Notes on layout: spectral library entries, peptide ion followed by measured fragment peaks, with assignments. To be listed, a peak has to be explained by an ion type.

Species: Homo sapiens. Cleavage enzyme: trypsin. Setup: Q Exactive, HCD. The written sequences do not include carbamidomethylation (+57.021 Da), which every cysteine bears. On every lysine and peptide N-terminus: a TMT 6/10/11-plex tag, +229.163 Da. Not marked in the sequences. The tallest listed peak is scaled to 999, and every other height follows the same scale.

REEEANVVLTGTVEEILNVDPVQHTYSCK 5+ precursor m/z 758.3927
228.134 (154) int(LN)
229.119 (155) int(VE)
230.170 (335) whole tag
259.092 (164) int(EE)
325.187 (223) int(PVQ)
376.276 (415) y1
479.743 (276) b6++
512.759 (166) y6++
529.277 (648) b7++
536.306 (149) y2
567.781 (138) y7-H2O++
578.811 (999) b8++
623.339 (400) y3
635.354 (637) b9++
665.842 (244) y9-H2O++
674.848 (552) y9++
676.872 (140) b10-H2O++
685.877 (274) b10++
714.386 (307) b11++
732.361 (204) y10++
755.907 (927) b12-H2O++
764.913 (600) b12++
786.402 (462) y4
805.442 (172) b13-H2O++
838.918 (163) y12++
878.967 (439) b14++
887.448 (503) y5
943.490 (590) b15++
1024.508 (425) y6
1156.619 (180) b8
1269.690 (145) b9
Posterior probability: 90%

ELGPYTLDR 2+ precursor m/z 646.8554
136.076 (118) imm(Y)
158.092 (128) y1-NH3
175.119 (899) y1
230.170 (999) whole tag
273.119 (172) y2-NH3
290.146 (38) y2
331.218 (282) a1
359.212 (458) b1
403.231 (37) y3
444.301 (112) a2
472.297 (280) b2
487.252 (37) y4-NH3
529.319 (537) b3
637.849 (39) parent-H2O++
761.439 (186) a5
764.393 (78) y6
789.434 (214) b5
872.468 (108) b6-H2O
890.482 (171) b6
934.498 (234) y8
Posterior probability: 99%

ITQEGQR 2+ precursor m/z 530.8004
158.092 (191) y1-NH3
175.119 (611) y1
230.114 (79) int(TQ)
230.170 (999) whole tag
315.259 (267) a1
343.254 (317) b1
360.198 (457) y3
426.292 (66) b2-H2O
444.304 (283) b2
489.239 (56) y4
521.795 (156) parent-H2O++
544.368 (71) a3
572.360 (465) b3
673.406 (165) a4
701.402 (480) b4
718.345 (362) y6
758.424 (178) b5
Posterior probability: 99%